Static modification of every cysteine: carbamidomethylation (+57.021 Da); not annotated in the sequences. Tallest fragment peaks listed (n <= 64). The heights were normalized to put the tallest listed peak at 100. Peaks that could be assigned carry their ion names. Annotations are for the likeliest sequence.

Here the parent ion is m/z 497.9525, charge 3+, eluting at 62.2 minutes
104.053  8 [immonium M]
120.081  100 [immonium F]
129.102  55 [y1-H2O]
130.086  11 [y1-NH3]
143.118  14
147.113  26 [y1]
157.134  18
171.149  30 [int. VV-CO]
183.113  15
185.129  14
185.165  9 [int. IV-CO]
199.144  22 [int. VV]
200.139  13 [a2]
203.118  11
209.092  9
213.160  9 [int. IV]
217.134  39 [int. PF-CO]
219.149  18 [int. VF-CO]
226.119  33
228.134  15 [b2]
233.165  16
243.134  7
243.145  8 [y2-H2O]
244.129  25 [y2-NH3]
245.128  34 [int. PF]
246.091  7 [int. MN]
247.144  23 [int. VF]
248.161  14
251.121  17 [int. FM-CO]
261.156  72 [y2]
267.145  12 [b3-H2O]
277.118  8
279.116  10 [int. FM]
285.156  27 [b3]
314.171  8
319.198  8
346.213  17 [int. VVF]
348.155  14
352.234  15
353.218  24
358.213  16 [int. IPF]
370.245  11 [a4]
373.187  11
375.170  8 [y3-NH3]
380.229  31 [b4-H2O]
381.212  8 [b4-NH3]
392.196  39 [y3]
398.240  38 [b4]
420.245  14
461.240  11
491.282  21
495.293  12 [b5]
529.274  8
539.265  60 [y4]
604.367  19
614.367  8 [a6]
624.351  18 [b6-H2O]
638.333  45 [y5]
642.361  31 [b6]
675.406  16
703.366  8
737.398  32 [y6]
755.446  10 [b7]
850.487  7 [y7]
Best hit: QVGIPFIVVFMNK (99%)
Molecular formula: C72H114N16O16S
Precursor error: +2.5 ppm
Matched intensity: 75%
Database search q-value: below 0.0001
Species: Aliivibrio salmonicida

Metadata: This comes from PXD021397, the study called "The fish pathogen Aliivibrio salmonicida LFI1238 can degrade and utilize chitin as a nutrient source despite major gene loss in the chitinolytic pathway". Sample source (organism): Aliivibrio salmonicida LFI1238. Sample details: strain: LFI1238; medium: minimal medium with 1% beta-chitin as sole carbon source; time: mid-exponential phase. The enzyme used for digestion was trypsin. MS/MS on Q Exactive, fragmentation by HCD.